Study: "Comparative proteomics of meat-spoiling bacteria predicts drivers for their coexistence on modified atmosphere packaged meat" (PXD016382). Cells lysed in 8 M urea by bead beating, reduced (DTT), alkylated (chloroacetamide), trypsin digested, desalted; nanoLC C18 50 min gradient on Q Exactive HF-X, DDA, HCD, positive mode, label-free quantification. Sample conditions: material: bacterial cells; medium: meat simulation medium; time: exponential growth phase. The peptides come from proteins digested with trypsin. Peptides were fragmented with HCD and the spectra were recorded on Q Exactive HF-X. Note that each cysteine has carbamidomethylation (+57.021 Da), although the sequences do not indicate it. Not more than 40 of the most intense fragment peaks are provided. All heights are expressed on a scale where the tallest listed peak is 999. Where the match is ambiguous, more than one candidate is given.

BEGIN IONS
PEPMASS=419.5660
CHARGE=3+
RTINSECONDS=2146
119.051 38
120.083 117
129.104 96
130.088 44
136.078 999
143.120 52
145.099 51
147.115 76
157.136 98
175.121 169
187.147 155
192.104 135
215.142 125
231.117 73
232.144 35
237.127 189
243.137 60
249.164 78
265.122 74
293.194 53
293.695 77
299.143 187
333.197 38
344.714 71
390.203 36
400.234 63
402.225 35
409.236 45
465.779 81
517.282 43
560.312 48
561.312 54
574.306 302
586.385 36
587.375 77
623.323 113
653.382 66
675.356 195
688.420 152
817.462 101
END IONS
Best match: YYLETGNIKR
Reliability: 90%
Alternatives: n/a
Modifications: none | Chemical formula: C57H89N15O17 | Bonds covered: 5 of 9 | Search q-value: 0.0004 | Organism: Carnobacterium maltaromaticum | Observed mass: 1255.676 Da | Order not shown by the fragments: G6-K9
Matched peaks:
136.078  imm(Y)
299.143  a2
175.121  y1
688.420  y6
817.462  y7
465.779  y8²⁺
587.375  y5
344.714  y6²⁺
400.234  y7-H2O²⁺
409.236  y7²⁺